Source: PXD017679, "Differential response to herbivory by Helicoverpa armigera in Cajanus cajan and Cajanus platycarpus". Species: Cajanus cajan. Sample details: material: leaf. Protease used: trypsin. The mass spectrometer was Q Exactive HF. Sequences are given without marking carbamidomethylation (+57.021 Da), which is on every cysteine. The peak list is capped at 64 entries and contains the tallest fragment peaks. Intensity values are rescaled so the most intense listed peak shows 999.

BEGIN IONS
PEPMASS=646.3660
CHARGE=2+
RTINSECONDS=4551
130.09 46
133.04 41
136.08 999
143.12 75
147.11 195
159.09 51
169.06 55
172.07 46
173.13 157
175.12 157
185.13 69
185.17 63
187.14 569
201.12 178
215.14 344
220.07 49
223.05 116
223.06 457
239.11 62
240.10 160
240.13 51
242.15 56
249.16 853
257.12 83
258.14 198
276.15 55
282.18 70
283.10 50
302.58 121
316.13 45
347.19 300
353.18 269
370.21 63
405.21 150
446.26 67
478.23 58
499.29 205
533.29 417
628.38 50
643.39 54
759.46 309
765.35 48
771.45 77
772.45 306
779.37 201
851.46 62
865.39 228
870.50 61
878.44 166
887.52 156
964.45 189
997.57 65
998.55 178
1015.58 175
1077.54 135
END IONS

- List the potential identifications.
  1. YIQQLLSVAEK, high, 99%

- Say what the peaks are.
  130.09 y1-NH3; 136.08 immonium Y; 147.11 y1; 173.13 LS-CO internal; 201.12 LS internal; 242.15 IQ internal; 249.16 a2; 257.12 QQ internal; 258.14 y2-H2O; 276.15 y2; 347.19 y3; 370.21 IQQ internal; 405.21 b3; 446.26 y4; 499.29 y9-H2O++; 533.29 y5; 759.46 y7; 870.50 y8-NH3; 887.52 y8; 997.57 y9-H2O; 1015.58 y9

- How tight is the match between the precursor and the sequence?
  The calculated m/z comes out at 646.3665, for an error of -0.7 ppm.